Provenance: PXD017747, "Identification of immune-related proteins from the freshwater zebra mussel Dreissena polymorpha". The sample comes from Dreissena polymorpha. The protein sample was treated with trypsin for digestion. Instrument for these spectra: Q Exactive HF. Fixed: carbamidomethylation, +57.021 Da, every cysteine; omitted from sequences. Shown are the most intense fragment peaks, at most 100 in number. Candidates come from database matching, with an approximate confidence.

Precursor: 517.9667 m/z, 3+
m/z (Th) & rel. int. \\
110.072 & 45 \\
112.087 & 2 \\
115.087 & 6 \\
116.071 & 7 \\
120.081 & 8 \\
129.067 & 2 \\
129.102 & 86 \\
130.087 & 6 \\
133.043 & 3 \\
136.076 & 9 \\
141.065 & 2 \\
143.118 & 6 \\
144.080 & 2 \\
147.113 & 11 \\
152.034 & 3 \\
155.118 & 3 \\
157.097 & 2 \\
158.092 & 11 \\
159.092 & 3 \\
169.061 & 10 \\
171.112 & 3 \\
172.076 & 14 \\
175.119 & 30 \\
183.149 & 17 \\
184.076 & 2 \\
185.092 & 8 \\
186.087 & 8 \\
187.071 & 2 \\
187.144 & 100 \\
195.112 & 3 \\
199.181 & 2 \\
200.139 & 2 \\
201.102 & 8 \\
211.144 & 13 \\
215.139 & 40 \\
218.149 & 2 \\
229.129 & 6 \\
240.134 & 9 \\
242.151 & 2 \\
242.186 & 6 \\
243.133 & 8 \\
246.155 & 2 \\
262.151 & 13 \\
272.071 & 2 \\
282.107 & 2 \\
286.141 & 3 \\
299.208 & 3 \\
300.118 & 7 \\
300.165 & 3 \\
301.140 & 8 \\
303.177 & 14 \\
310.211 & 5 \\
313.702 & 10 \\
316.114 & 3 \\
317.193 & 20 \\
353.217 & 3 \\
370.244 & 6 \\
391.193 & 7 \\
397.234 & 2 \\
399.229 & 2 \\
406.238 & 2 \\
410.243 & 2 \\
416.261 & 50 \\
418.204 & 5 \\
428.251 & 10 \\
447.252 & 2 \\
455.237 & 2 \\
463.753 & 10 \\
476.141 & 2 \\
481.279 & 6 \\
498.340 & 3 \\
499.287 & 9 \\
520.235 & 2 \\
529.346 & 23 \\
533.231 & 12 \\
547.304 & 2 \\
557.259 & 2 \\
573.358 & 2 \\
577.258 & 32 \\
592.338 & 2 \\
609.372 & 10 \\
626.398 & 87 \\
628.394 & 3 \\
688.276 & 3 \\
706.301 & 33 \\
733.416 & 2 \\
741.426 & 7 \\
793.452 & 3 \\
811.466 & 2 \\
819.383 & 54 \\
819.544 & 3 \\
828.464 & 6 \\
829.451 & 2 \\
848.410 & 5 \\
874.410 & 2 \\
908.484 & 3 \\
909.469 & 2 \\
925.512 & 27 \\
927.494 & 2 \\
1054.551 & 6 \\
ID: KAGLKEPSDPLVAAR 99%
Mods: none | Chemical formula: C68H118N20O21 | Theoretical neutral mass: 1550.8780 Da | Mass error: +0.1 ppm | Intensity explained: 36% | Bond coverage: 12 of 14 | Measured neutral mass: 1550.878 Da
Fragment ions: 112.087: R-NH3 immonium, 120.081: b3-H2O(2+), 158.092: y1-NH3, 175.119: y1, 200.139: b2, 229.129: y2-NH3, 240.134: b3-NH3, 242.151: int AGL, 246.155: y2, 282.107: int PSD-H2O, 299.208: int GLK, 300.118: int PSD, 300.165: y3-NH3, 310.211: int PLV, 313.702: y6(2+), 317.193: y3, 353.217: b4-NH3, 370.244: b4, 397.234: b8-H2O(2+), 406.238: b8(2+), 416.261: y4, 428.251: int GLKE, 455.237: b9-NH3(2+), 463.753: b9(2+), 498.340: b5, 529.346: y5, 609.372: b6-H2O, 626.398: y6, 741.426: y7, 793.452: b8-H2O, 811.466: b8, 828.464: y8, 908.484: b9-H2O, 909.469: b9-NH3, 925.512: y9, 1054.551: y10
Probably mixed in: TLLEGEESR, 2+, precursor 517.26. Ions: 215.139: b2, 262.151: y2, 391.193: y3, 520.235: y4, 577.258: y5, 706.301: y6, 819.383: y7